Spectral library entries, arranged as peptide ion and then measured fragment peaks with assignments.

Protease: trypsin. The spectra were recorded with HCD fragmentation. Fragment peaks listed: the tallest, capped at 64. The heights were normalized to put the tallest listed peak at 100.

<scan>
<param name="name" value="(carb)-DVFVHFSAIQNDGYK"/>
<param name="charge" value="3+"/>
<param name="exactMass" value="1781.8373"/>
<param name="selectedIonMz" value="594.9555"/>
<mzs>101.071 102.055 104.053 110.071 120.081 129.102 130.086 131.045 136.076 147.113 157.134 158.100 159.040 166.062 175.119 183.113 183.149 185.165 187.108 187.144 201.123 203.121 213.160 215.102 215.139 219.149 223.156 227.266 227.282 231.117 237.134 242.150 251.151 257.140 258.109 282.181 285.135 296.197 345.224 367.198 384.202 482.225 494.752 536.357 553.776 554.278 562.781 614.346 640.306 685.388 706.319 707.300 724.325 777.357 837.405 875.407 908.444 928.433 987.492 988.494 995.478 1124.549 1125.552 1142.547</mzs>
<intensities>14 6 40 100 32 15 9 17 62 15 7 25 19 11 11 6 11 12 27 8 7 88 6 6 6 8 6 6 13 25 12 7 7 8 11 8 16 20 20 21 17 9 7 6 7 9 7 7 24 6 12 17 22 9 12 7 8 12 51 61 20 9 16 17</intensities>
<ion>"Q immonium" "" "" "H immonium" "F immonium" "y1-H2O" "y1-NH3" "a1" "Y immonium" "y1" "" "" "b1" "" "" "" "" "" "" "" "" "" "" "" "" "" "" "" "" "" "VH internal" "IQ internal" "" "HF-CO internal" "b2" "" "HF internal" "" "" "y3" "FVH internal" "y4" "" "" "" "" "" "" "y11^2" "" "y6-H2O" "y6-NH3" "y6" "" "y7" "b7" "y8" "b8-H2O" "" "" "y9" "" "" "y10"</ion>
</scan>
Assignment confidence: probable, 85%

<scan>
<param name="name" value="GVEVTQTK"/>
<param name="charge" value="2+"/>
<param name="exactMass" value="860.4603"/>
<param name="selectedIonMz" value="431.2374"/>
<mzs>101.071 102.055 104.053 110.071 120.081 129.066 129.102 130.050 130.086 136.076 143.082 147.113 154.098 155.082 156.077 157.097 158.093 171.076 172.109 173.129 175.119 182.045 182.092 183.113 195.077 199.072 199.108 199.180 201.124 204.134 213.087 217.082 224.366 227.265 227.280 229.118 230.114 232.140 245.077 248.160 261.156 286.140 294.145 306.160 331.153 358.207 358.664 359.193 375.198 376.219 379.695 402.245 414.236 422.204 460.244 477.267 501.285 564.246 576.336 601.340 616.342 661.299 687.366 705.377</mzs>
<intensities>20 12 8 23 10 4 100 4 9 8 3 16 7 7 14 22 5 3 5 5 20 3 4 9 3 4 3 3 9 4 3 8 3 5 13 4 8 3 3 11 4 4 5 5 7 3 3 6 6 3 3 3 4 3 3 17 4 6 9 4 8 13 9 25</intensities>
<ion>"Q immonium" "E immonium" "" "" "" "" "a2" "" "y1-NH3" "" "" "y1" "" "" "" "b2" "" "" "" "VT-CO internal" "" "" "" "VT-H2O internal" "" "" "" "" "VT internal" "" "" "" "" "" "" "VE internal" "TQ internal" "" "" "y2" "" "b3" "" "" "" "y3-H2O" "" "y3-NH3" "" "y3" "" "" "" "" "y4-NH3" "y4" "" "" "y5" "" "" "" "y6-H2O" "y6"</ion>
</scan>
Assignment confidence: confident, 99%

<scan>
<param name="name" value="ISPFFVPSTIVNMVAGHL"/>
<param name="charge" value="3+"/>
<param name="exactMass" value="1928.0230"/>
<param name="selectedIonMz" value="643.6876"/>
<mzs>102.055 104.053 110.071 120.081 129.102 136.076 147.113 157.097 167.082 167.093 173.129 175.119 185.092 185.165 187.144 195.088 201.124 214.119 215.139 217.134 218.096 227.273 245.129 246.090 266.125 268.130 269.161 286.140 326.183 332.161 337.199 345.159 365.193 379.207 392.197 397.220 399.224 413.237 463.271 479.229 491.266 496.237 496.287 578.298 592.311 610.278 612.334 619.832 627.328 657.339 663.386 681.347 691.383 724.351 740.374 741.371 743.375 758.388 776.396 840.438 889.480 953.525 976.513 1238.661</mzs>
<intensities>12 33 58 69 23 41 14 18 12 12 46 13 16 20 22 29 43 26 13 37 11 30 66 11 27 26 74 16 54 15 12 16 12 13 92 91 14 14 26 17 62 12 72 35 18 12 10 12 45 15 11 10 47 12 12 100 10 33 20 60 11 17 11 17</intensities>
<ion>"" "M immonium" "H immonium" "F immonium" "" "" "" "SP-CO internal" "SP-H2O internal" "GH-CO internal" "a2" "" "SP internal" "" "TI-CO internal" "GH internal" "b2" "VN internal" "TI internal" "PF-CO internal" "NM-CO internal" "" "PF internal" "NM internal" "AGH internal" "PST-H2O internal" "y2" "PST internal" "y3" "SPF internal" "" "VNM internal" "VAGH internal" "y4-H2O" "PFF internal" "y4" "PSTI internal" "" "" "SPFF internal" "PFFV internal" "" "y5" "" "b5" "" "PSTIVN internal" "y12^2" "y6" "" "a6" "" "b6" "y7-NH3" "" "y7" "" "" "" "y8" "" "y9" "b9" "y12"</ion>
</scan>
Assignment confidence: probable, 90%

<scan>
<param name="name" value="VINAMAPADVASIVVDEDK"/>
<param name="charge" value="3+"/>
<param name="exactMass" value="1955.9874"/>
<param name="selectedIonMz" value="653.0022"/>
<mzs>101.071 102.055 104.053 110.071 120.081 129.102 130.065 130.086 136.076 141.102 143.118 147.113 156.077 157.134 158.093 159.092 166.061 169.098 169.134 173.129 175.119 185.165 186.088 187.108 187.144 191.118 201.124 213.160 215.139 227.275 228.134 229.118 232.141 237.135 245.077 254.150 262.140 284.124 300.192 310.177 317.128 327.203 355.161 355.197 373.171 383.193 388.166 391.183 398.241 454.230 487.234 506.209 523.251 529.282 583.290 600.318 605.278 704.347 817.432 883.434 904.463 975.500 1068.547 1357.685</mzs>
<intensities>14 14 41 54 65 38 15 24 31 20 18 39 14 12 16 25 10 15 10 32 21 99 18 13 36 10 91 44 14 11 11 14 16 19 10 13 33 65 12 13 24 25 23 11 23 17 24 20 30 17 18 48 12 20 18 45 67 100 27 21 73 39 10 10</intensities>
<ion>"" "E immonium" "M immonium" "" "" "y1-H2O" "" "y1-NH3" "" "AP-CO internal" "" "y1" "" "" "NA-CO internal" "" "" "AP internal" "" "SI-CO internal" "" "a2" "NA internal" "" "" "" "SI internal" "b2" "" "" "IN internal" "" "" "" "DE internal" "" "y2" "PAD internal" "SIV internal" "b3-NH3" "NAM internal" "b3" "APAD internal" "" "y3-H2O" "PADV internal" "NAMA internal" "y3" "b4" "PADVA internal" "" "y4" "" "b5" "b6-NH3" "b6" "y5" "y6" "y7" "b9" "y8" "y9" "" "y13"</ion>
</scan>
Assignment confidence: confident, 99%